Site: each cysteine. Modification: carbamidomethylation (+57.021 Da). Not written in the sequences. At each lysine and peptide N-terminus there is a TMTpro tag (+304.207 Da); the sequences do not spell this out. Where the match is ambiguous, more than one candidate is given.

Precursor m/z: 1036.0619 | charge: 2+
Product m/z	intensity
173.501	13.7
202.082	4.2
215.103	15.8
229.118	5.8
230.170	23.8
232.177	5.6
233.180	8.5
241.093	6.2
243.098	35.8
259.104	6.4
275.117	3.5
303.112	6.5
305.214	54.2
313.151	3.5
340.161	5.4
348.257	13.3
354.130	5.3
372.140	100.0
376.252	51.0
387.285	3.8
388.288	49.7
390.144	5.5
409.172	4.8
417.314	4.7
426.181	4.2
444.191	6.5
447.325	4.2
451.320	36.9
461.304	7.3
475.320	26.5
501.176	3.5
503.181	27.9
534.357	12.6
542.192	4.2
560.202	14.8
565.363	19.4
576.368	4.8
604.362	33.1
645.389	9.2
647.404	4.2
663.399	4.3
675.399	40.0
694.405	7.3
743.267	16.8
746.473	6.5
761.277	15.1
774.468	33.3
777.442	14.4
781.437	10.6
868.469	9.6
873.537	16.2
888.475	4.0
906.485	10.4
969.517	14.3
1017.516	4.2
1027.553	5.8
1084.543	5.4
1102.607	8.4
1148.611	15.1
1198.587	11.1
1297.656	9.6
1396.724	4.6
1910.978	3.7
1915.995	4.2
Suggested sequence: AVEAVVNDTSSENK (secure)
Mass error: +0.1 ppm | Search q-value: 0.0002 | Measured neutral mass: 2070.109 Da
Ions assigned: tag ion 305.214 | b1 376.252 | b4 675.399 | y1 451.320 | b5 774.468 | b3 604.362 | b2 475.320 | y2 565.363 | b6 873.537 | y6 969.517 | a1 348.257 | y8 1198.587 | y4 781.437 | y9 1297.656 | y5 868.469 | b8 1102.607 | y3 694.405 | a5 746.473 | precursor-NH3++ 1027.553 | y7 1084.543 | a3 576.368 | y10 1396.724 | a2 447.325 | a4 647.404

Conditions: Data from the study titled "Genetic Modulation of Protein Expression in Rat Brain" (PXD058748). Organism(s): Rattus norvegicus. Sample conditions: material: whole brain. Digestion: trypsin. Spectra were recorded on Orbitrap Fusion using HCD fragmentation.